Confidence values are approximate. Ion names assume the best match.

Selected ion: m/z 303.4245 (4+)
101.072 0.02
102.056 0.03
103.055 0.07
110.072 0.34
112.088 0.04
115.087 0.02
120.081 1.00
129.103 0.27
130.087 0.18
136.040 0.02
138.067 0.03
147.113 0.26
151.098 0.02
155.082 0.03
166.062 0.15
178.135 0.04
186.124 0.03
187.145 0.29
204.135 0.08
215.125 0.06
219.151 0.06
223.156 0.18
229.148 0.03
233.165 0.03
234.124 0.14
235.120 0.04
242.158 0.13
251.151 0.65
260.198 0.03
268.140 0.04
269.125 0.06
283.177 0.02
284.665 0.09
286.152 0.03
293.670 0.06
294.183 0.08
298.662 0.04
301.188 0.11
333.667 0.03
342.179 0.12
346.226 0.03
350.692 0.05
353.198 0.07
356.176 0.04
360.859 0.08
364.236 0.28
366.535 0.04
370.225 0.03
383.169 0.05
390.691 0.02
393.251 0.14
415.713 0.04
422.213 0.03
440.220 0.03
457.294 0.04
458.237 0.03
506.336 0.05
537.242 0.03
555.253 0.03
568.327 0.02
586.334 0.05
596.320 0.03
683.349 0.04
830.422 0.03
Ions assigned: 147.113 [y1 +K]; 204.135 [y2 +G]; 301.188 [y3 +P]; 151.098 [y3++]; 457.294 [y4 +R]; 229.148 [y4++]; 586.334 [y5 +E]; 293.670 [y5++]; 350.692 [y6++ +N]; 366.535 [y9+++ +HIF]; 251.151 [b2 +IH]; 364.236 [b3 +I]; 129.103 [y1-H2O]; 130.087 [y1-NH3]; 186.124 [y2-H2O]; 283.177 [y3-H2O]; 568.327 [y5-H2O]; 284.665 [y5-H2O++]; 683.349 [y6-NH3]; 342.179 [y6-NH3++]; 830.422 [y7-NH3]; 415.713 [y7-NH3++]; 346.226 [b3-H2O]; 223.156 [a2]; 155.082 [int PG]; 268.140 [int ER-H2O]; 286.152 [int ER]; 102.056 [immonium E]; 110.072 [immonium H]; 112.088 [immonium R-NH3]; 120.081 [immonium F]
Peptide matches:
#1 IHIFNERPGK - 0.99
Precursor error: +5.8 ppm
Share of listed intensity explained: 68%
Source protein: Inter-alpha-trypsin inhibitor heavy chain H2 (ITIH2, P19823)
Location: 869-878
Organism: Homo sapiens
Measured neutral mass: 1209.669 Da
Residues whose order the peaks leave open: none

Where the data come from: The sample was taken from Homo sapiens. The peptides result from digestion with trypsin. Precursor fragmentation: HCD.